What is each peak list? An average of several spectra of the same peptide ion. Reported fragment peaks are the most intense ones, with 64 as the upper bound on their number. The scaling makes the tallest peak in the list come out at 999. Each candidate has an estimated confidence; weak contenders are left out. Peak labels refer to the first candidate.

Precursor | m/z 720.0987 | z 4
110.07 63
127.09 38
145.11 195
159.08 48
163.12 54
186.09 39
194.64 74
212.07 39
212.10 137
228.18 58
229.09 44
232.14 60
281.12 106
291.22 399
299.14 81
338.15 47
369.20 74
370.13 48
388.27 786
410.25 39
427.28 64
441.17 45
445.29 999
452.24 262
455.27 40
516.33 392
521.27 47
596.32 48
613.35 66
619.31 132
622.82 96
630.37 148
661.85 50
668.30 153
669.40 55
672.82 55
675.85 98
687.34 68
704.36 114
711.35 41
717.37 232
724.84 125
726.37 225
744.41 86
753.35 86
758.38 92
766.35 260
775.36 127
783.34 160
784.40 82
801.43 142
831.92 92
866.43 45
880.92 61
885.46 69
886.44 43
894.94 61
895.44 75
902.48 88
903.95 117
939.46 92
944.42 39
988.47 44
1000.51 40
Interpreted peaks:
ion	m/z
y_1	291.22
y_2	388.27
y_2++	194.64
y_3	445.29
y_4	516.33
y_5	630.37
y_6	744.41
y_7	801.43
y_8	902.48
b_1	232.14
b_2	369.20
b_10++	668.30
b_11++	724.84
b_12++	775.36
b_14++	880.92
y_3-H2O	427.28
y_5-NH3	613.35
y_7-NH3	784.40
b_3-H3PO4	452.24
b_6-H3PO4	783.34
b_10-H3PO4++	619.31
b_11-H3PO4++	675.85
b_12-H3PO4++	726.37
b_12-H2O++	766.35
b_14-H3PO4++	831.92
b_16-H3PO4++	903.95
b_16-NH3++	944.42
b_17-H3PO4++	939.46
int TG	159.08
int NA	186.09
int PN	212.10
int NN	229.09
int PNS-H2O	281.12
int PNS	299.14
int ARLN	455.27
imm H	110.07
whole tag	145.11
Top candidate: [iTRAQ4plex]-SHT[Phospho]SEDARLNITPNSGATGNNAGPK[iTRAQ4plex]
Confidence in the match: weak, 60%
Other contenders: [iTRAQ4plex]-SHTS[Phospho]EDARLNITPNSGATGNNAGPK[iTRAQ4plex] (weak, 40%)
Taxon: Mus musculus

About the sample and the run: Taxonomy: Mus musculus. Acquired with HCD fragmentation.